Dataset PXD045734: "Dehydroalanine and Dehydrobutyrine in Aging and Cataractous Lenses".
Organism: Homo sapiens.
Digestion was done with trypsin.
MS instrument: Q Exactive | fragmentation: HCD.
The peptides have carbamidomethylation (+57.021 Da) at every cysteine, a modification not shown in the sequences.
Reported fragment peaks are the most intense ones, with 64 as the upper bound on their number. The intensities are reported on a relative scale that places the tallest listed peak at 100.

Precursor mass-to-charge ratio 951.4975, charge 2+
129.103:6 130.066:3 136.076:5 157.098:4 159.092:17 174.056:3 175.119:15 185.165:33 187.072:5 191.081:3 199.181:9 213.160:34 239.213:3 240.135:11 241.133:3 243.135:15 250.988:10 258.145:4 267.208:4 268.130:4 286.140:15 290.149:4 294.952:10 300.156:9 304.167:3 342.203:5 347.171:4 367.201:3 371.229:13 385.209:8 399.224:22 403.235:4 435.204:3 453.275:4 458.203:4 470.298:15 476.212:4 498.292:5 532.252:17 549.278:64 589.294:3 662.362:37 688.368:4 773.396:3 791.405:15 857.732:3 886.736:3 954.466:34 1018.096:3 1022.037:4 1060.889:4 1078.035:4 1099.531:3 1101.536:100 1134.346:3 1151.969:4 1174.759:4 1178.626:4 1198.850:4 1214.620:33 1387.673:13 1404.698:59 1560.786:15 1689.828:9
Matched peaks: int. GV-CO = 129.103, immonium Y = 136.076, int. GV = 157.098, immonium W = 159.092, y1 = 175.119, a2 = 185.165, int. EG = 187.072, b2 = 213.160, int. LE = 243.135, int. EGV-H2O = 268.130, int. EGV = 286.140, int. VW(kyn) = 290.149, int. LEG = 300.156, int. W(kyn)I = 304.167, b3 = 342.203, int. GVW(kyn) = 347.171, a4 = 371.229, b4 = 399.224, int. VW(kyn)I = 403.235, a5 = 470.298, int. EGVW(kyn) = 476.212, b5 = 498.292, y4-NH3 = 532.252, y4 = 549.278, y5 = 662.362, b6 = 688.368, y6-H2O = 773.396, y6 = 791.405, y7 = 954.466, y8 = 1101.536, y9 = 1214.620, y10-NH3 = 1387.673, y10 = 1404.698, y12 = 1560.786, y13 = 1689.828
Sequence: VLEGVW(kyn)IFYELPNYR
Probability correct: 90%
PTMs: oxidation to kynurenine on W6 | Molecular formula: C92H132N20O24 | Monoisotopic mass: 1900.9723 Da | Backbone bonds with an ion: 11 of 14 | Neutral mass: 1900.980 Da